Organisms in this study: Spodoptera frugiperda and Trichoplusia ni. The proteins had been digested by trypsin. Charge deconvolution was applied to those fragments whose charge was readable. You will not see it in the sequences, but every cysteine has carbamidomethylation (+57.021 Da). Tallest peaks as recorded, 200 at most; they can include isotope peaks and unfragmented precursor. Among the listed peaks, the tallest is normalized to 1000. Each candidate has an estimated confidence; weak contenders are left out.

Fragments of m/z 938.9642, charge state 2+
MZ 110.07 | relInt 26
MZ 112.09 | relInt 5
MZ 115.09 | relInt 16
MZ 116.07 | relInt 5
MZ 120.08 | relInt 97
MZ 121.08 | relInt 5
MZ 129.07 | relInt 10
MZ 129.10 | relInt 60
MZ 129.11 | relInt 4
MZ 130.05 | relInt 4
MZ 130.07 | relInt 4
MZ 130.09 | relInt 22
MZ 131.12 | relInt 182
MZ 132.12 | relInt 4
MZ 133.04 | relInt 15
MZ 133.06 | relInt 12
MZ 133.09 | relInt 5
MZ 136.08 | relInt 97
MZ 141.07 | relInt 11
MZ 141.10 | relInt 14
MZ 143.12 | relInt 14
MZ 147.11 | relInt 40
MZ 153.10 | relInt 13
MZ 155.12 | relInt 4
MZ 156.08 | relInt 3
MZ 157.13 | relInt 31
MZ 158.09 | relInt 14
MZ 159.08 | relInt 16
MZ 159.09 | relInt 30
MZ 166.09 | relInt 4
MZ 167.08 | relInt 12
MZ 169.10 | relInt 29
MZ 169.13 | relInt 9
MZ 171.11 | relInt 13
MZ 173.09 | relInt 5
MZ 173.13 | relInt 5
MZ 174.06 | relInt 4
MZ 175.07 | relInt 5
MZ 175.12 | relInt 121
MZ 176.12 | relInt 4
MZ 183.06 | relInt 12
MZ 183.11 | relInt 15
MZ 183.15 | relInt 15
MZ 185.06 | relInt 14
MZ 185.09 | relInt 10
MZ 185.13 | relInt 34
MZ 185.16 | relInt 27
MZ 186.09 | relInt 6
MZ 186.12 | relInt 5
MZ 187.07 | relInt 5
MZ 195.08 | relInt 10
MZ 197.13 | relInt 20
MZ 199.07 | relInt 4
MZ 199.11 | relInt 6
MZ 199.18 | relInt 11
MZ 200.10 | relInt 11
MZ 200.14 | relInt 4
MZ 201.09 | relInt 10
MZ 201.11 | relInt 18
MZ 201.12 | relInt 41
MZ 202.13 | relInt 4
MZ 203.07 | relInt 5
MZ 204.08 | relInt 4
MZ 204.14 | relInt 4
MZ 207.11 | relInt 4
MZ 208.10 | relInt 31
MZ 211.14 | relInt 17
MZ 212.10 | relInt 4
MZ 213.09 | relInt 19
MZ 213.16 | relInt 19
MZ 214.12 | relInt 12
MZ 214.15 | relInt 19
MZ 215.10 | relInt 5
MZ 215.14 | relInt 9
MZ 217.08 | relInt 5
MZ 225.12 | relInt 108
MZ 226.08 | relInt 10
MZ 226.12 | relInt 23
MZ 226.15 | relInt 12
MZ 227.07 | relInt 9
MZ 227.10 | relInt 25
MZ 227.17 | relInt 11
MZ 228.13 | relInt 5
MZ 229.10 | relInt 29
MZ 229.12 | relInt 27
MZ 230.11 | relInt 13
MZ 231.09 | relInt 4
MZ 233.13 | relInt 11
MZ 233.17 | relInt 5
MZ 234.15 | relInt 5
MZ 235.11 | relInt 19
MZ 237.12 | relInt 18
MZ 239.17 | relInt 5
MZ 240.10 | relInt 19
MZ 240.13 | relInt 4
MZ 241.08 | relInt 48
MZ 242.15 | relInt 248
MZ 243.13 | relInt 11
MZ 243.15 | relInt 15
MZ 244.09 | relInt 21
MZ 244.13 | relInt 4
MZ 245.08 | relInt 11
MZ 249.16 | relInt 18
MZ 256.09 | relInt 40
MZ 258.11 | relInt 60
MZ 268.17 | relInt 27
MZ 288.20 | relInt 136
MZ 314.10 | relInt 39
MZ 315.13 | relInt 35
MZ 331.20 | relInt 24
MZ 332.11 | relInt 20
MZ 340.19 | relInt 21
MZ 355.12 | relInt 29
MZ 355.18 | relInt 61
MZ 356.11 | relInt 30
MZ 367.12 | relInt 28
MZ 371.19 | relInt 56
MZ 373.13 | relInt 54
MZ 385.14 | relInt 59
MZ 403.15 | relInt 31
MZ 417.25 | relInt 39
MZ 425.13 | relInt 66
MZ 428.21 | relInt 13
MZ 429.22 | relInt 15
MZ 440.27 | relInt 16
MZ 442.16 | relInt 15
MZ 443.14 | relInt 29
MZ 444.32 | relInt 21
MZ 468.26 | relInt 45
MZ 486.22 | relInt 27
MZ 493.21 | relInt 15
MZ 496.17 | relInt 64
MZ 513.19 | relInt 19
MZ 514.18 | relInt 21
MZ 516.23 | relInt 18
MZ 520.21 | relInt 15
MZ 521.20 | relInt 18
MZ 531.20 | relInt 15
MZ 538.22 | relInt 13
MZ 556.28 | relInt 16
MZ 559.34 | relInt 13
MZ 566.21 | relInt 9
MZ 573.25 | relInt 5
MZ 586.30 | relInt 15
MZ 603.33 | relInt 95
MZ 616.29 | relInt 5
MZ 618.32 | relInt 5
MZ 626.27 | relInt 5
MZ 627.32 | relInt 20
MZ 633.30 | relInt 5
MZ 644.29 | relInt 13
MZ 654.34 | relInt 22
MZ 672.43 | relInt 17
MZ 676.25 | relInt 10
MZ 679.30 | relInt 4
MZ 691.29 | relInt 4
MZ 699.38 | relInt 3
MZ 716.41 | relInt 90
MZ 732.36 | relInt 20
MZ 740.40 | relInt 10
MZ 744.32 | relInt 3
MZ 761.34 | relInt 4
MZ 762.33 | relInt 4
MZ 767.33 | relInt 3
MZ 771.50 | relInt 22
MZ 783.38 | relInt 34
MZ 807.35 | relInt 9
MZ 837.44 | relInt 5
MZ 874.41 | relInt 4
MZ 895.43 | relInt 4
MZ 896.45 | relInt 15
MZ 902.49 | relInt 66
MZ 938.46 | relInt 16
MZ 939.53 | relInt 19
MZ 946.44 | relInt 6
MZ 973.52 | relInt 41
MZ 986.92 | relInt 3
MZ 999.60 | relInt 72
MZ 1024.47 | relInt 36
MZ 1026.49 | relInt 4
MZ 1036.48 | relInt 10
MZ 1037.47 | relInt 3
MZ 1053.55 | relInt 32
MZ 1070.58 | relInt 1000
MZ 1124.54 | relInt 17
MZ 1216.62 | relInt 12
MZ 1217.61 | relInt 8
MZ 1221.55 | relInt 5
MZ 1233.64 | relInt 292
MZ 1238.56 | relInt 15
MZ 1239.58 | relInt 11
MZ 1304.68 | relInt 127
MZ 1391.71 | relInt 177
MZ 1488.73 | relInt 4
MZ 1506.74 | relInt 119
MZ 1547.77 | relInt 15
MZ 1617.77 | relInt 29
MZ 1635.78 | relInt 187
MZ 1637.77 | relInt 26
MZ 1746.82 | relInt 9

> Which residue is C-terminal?
R (arginine).

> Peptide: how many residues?
A total of 15 residues.

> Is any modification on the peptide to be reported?
No, none.

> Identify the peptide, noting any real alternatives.
* LQEDSAYPAWLWELR: near certain, 99%

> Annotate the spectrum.
1070.58 y8, 1233.64 y9, 242.15 b2, 1635.78 y13, 1391.71 y11, 288.20 y2, 1304.68 y10, 175.12 y1, 1506.74 y12, 225.12 b2-NH3, 136.08 Y immonium, 603.33 y4, 716.41 y5, 902.49 y6, 355.18 internal PAW, 258.11 internal QE, 371.19 b3, 373.13 internal QED, 468.26 internal PAWL, 973.52 y7, 417.25 y3, 314.10 internal EDS-H2O, 783.38 internal PAWLWE, 1053.55 y8-NH3, 403.15 internal EDSA, 159.09 W immonium, 1617.77 y13-H2O, 355.12 internal QED-H2O, 169.10 internal PA, 486.22 b4, 654.34 internal PAWLW, 332.11 internal EDS, 240.10 internal QE-H2O, 235.11 internal AY, 214.15 a2, 159.08 internal SA, 586.30 y4-NH3, 429.22 internal LWE, 243.15 b2 isotope, 185.06 internal DS-H2O, 158.09 y1-NH3, 141.10 internal PA-CO, 230.11 internal QE-CO, 644.29 b6, 1216.62 y9-NH3, 245.08 internal ED, 243.13 internal EL, 141.07 internal SA-H2O, 1746.82 y14-NH3, 215.14 internal EL-CO, 807.35 b7, 227.07 internal ED-H2O, 203.07 internal DS, 217.08 internal ED-CO, 112.09 R-NH3 immonium, 573.25 b5, 175.07 internal DS-CO, 129.11 R immonium, 207.11 internal AY-CO, 176.12 y1 isotope, 1488.73 y12-H2O, 699.38 y5-NH3

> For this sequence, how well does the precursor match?
Taking 938.9651 as the calculated m/z, the error equals -0.9 ppm.